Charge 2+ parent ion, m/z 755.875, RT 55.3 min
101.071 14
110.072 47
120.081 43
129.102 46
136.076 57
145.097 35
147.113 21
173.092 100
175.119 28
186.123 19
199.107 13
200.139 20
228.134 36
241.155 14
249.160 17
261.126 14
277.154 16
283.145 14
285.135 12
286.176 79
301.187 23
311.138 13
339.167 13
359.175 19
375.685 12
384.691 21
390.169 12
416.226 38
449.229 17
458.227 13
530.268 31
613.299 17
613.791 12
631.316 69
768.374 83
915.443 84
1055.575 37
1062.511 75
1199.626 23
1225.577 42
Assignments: y1 +R = 175.119 | y4 +PSG = 416.226 | y5 +N = 530.268 | y6 +T = 631.316 | y7 +H = 768.374 | y7^2+ = 384.691 | y8 +F = 915.443 | y8^2+ = 458.227 | y9 +F = 1062.511 | y10 +Y = 1225.577 | b2 +TA = 173.092 | b3 +L = 286.176 | y7-18^2+ = 375.685 | a2 = 145.097 | int. LY-28 = 249.160 | int. LY = 277.154 | int. YF-28 = 283.145 | int. FH = 285.135 | int. YF = 311.138 | immonium H = 110.072 | immonium F = 120.081 | immonium Y = 136.076
Interpretation: TALYFFHTNPSGR (secure)
Monoisotopic mass: 1509.7365 Da
Matched intensity: 71%
Stretches of unproven order: T1-A2, P10-G12

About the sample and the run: The sample comes from Drosophila melanogaster. Proteolysis: trypsin. The instrument was Q Exactive, and the fragmentation method was HCD.